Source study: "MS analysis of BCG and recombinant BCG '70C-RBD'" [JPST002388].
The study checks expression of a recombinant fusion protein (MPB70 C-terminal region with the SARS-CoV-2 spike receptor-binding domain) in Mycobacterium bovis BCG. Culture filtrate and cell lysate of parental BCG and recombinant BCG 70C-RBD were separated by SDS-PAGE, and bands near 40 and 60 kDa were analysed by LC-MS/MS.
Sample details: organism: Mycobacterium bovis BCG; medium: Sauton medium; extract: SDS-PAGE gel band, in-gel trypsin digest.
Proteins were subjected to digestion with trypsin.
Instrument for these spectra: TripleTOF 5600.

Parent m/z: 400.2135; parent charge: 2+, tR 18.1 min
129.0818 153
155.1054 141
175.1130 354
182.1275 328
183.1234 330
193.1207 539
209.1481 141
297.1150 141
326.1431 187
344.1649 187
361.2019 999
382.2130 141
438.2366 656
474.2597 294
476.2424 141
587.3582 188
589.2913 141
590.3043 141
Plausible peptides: no confident match